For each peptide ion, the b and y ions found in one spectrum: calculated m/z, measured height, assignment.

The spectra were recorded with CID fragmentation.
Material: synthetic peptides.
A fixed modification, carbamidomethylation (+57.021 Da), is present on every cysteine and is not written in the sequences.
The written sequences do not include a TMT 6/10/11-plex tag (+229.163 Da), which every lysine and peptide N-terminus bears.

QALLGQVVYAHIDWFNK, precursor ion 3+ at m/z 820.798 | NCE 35
358.229   4% (b1)
376.276   11% (y1)
429.266   6% (b2)
469.750   2% (y5^2+)
490.319   20% (y2)
542.350   17% (b3)
594.822   13% (y7^2+)
630.340   7% (y8^2+)
637.387   34% (y3)
655.434   20% (b4)
705.409   40% (b11^2+)
711.872   8% (y9^2+)
712.456   11% (b5)
761.406   5% (y10^2+)
761.951   50% (b12^2+)
810.940   2% (y11^2+)
823.466   23% (y4)
840.514   33% (b6)
903.480   8% (y13^2+)
912.504   20% (b14^2+)
938.493   100% (y5)
939.582   75% (b7)
960.022   4% (y14^2+)
986.038   16% (b15^2+)
1016.565   5% (y15^2+)
1038.651   34% (b8)
1043.060   13% (b16^2+)
1051.577   47% (y6)
1188.636   25% (y7)
1201.714   18% (b9)
1259.673   10% (y8)
1272.751   45% (b10)
1409.810   1% (b11)
1422.737   7% (y9)
1521.805   2% (y10)
1522.894   1% (b12)

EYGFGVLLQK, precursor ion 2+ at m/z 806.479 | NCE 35
359.213   58% (b1)
376.276   52% (y1)
504.334   59% (y2)
522.276   38% (b2)
579.298   44% (b3)
617.418   77% (y3)
627.376   2% (y9^2+)
726.366   50% (b4)
730.502   100% (y4)
783.387   74% (b5)
829.571   20% (y5)
882.456   98% (b6)
886.592   76% (y6)
995.540   79% (b7)
1033.661   28% (y7)
1090.682   62% (y8)
1108.624   50% (b8)
1236.683   36% (b9)
1253.745   63% (y9)

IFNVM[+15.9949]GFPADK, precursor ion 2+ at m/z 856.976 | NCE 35
343.254   19% (b1)
376.276   92% (y1)
490.323   16% (b2)
491.303   11% (y2)
505.763   1% (y7^2+)
562.340   3% (y3)
604.366   38% (b3)
659.393   100% (y4)
685.852   1% (y10^2+)
703.434   50% (b4)
806.461   13% (y5)
863.482   22% (y6)
907.491   8% (b6)
1010.518   21% (y7)
1054.559   48% (b7)
1109.586   10% (y8)
1222.649   5% (b9)
1223.629   11% (y9)
1337.676   54% (b10)
1370.698   21% (y10)